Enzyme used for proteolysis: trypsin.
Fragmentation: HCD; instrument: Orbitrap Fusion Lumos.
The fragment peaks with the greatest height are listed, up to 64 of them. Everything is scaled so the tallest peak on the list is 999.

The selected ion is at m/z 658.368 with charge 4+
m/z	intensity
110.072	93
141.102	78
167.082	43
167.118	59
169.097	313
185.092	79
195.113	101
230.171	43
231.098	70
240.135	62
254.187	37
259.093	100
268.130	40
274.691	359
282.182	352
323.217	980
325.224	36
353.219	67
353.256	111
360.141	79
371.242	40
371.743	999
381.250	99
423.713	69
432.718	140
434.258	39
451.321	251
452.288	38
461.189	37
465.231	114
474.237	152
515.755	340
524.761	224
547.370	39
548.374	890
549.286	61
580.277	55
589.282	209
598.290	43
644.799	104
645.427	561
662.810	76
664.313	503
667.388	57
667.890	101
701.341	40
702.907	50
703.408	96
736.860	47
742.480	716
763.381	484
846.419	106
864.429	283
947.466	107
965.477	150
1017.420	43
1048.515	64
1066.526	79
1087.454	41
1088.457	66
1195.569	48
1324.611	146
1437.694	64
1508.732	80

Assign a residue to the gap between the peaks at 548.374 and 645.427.
The residue mass of proline (P) is 97.053, which matches the gap of 97.053.

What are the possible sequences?
(+304.21)-EDDVTTTEELAPALVPPPK(+304.21) (99%)

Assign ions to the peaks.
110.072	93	unassigned
141.102	78	internal AP-CO
167.082	43	unassigned
167.118	59	internal PP-CO
169.097	313	internal AP
185.092	79	unassigned
195.113	101	internal PP
230.171	43	unassigned
231.098	70	internal TE
240.135	62	internal APA
254.187	37	unassigned
259.093	100	internal EE
268.130	40	unassigned
274.691	359	y2++
282.182	352	internal LAP
323.217	980	y3++
325.224	36	unassigned
353.219	67	internal LAPA
353.256	111	unassigned
360.141	79	internal TEE
371.242	40	unassigned
371.743	999	y4++
381.250	99	internal PALV
423.713	69	unassigned
432.718	140	unassigned
434.258	39	b1+
451.321	251	y1+
452.288	38	unassigned
461.189	37	internal TTEE
465.231	114	unassigned
474.237	152	unassigned
515.755	340	unassigned
524.761	224	unassigned
547.370	39	unassigned
548.374	890	y2+
549.286	61	b2+
580.277	55	unassigned
589.282	209	unassigned
598.290	43	unassigned
644.799	104	unassigned
645.427	561	y3+
662.810	76	unassigned
664.313	503	b3+
667.388	57	unassigned
667.890	101	unassigned
701.341	40	unassigned
702.907	50	unassigned
703.408	96	unassigned
736.860	47	unassigned
742.480	716	y4+
763.381	484	b4+
846.419	106	b5-H2O+
864.429	283	b5+
947.466	107	b6-H2O+
965.477	150	b6+
1017.420	43	unassigned
1048.515	64	b7-H2O+
1066.526	79	b7+
1087.454	41	unassigned
1088.457	66	unassigned
1195.569	48	b8+
1324.611	146	b9+
1437.694	64	b10+
1508.732	80	b11+

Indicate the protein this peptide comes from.
Adiponectin (Adipoq, Q60994), residues 18 to 36 (shared; other genes: 1).

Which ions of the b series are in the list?
b1, b2, b3, b4, b5, b6, b7, b8, b9, b10 and b11.